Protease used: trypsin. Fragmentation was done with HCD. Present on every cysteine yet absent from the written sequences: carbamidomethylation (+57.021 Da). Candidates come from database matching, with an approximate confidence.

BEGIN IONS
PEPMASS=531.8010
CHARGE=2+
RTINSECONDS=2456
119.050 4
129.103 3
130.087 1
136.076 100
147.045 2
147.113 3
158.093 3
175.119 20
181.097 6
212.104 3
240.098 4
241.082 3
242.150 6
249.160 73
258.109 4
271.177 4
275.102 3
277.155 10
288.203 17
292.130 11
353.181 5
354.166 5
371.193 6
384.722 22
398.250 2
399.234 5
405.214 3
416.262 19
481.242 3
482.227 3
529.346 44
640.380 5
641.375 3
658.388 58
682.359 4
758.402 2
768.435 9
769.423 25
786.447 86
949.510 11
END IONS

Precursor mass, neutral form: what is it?
First m/z − 1.00728, then × 2: 1061.587 Da.

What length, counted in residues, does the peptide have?
8 residues long.

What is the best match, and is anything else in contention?
LYQELQIR [99%]

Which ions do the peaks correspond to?
136.076	imm Y
786.447	y6
249.160	a2
658.388	y5
529.346	y4
769.423	y6-NH3
384.722	y6-H2O++
175.119	y1
416.262	y3
288.203	y2
949.510	y7
292.130	internal YQ
277.155	b2
768.435	y6-H2O
242.150	internal LQ
371.193	internal QEL
353.181	internal QEL-H2O
640.380	y5-H2O
399.234	y3-NH3
258.109	internal QE
271.177	y2-NH3
240.098	internal QE-H2O
405.214	b3
158.093	y1-NH3
398.250	y3-H2O

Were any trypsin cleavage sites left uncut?
None present.

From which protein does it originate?
Apoptosis-stimulating of p53 protein 1 (PPP1R13B, Q96KQ4), residues 271 to 278.